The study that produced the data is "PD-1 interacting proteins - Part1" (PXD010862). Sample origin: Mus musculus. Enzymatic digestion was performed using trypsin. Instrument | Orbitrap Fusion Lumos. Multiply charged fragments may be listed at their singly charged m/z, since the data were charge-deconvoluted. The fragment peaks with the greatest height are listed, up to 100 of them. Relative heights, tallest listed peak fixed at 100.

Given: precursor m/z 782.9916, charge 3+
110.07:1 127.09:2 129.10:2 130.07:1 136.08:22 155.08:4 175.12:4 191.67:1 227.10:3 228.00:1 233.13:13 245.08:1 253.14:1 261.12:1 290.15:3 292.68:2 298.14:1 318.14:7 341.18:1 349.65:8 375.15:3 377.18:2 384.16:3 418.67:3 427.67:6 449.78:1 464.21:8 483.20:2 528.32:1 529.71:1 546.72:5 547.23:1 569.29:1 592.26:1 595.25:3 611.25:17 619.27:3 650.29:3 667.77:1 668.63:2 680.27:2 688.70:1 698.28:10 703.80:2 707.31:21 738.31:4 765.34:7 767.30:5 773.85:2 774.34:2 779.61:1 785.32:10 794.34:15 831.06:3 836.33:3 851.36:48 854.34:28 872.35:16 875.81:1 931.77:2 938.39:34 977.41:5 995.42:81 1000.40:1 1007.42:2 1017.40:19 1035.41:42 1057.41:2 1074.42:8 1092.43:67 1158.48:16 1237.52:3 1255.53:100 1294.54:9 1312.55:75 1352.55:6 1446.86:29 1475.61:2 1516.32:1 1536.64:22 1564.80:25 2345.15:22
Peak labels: 175.12: y1, 290.15: y2, 377.18: y3, 464.21: y4, 650.29: y5, 707.31: y6, 794.34: y7, 851.36: y8, 938.39: y9, 995.42: y10, 1158.48: y11, 1255.53: y12, 1312.55: y13, 1475.61: y14, 738.31: y14++, 483.20: b6, 611.25: b7, 698.28: b8, 349.65: b8++, 785.32: b9, 872.35: b10, 1035.41: b11, 1092.43: b12, 546.72: b12++, 595.25: b13++, 1352.55: b14, 977.41: y10-H2O, 1237.52: y12-H2O, 619.27: y12-H2O++, 1294.54: y13-H2O, 680.27: b8-H2O, 767.30: b9-H2O, 384.16: b9-H2O++, 854.34: b10-H2O, 427.67: b10-H2O++, 1017.40: b11-H2O, 1074.42: b12-H2O, 667.77: b14-H2O++, 1007.42: a11, 127.09: int. GP-CO, 155.08: int. GP, 233.13: int. PY-CO, 261.12: int. PY, 318.14: int. YGP, 110.07: Imm-H, 136.08: Imm-Y
Proposed sequence: HGSGSGQSSSYGPYGSGSGWSSS[+27.9949]R
Confidence: 0.75
Other possibilities: HGSGSGQSSSYGPYGSGSGWSS[+27.9949]SR - 0.15